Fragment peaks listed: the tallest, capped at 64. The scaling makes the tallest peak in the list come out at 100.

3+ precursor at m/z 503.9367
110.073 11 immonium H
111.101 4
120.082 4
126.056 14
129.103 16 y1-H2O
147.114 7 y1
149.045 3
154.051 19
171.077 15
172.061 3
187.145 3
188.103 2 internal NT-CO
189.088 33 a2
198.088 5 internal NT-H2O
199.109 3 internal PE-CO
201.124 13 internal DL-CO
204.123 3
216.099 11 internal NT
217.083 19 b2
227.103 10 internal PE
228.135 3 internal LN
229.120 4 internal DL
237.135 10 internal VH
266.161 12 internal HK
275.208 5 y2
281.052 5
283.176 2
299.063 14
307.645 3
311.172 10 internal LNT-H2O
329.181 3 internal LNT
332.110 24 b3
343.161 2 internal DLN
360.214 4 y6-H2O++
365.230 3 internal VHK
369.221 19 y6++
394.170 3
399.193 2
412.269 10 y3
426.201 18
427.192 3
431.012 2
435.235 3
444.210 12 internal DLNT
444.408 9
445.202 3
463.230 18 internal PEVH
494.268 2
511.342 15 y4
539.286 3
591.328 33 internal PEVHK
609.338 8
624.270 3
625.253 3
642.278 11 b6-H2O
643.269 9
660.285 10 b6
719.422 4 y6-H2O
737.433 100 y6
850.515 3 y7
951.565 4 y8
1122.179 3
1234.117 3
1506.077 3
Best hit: SEDLNTIPEVHKK
Est. probability: 99%
Alternatives: none found
Elemental formula: C65H108N18O23; Organism: Homo sapiens; Precursor neutral mass: 1508.788 Da; Stretches of unproven order: S1-E2, L4-N5, P8-E9

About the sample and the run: Sample organism: Homo sapiens. Fragmentation was done with HCD.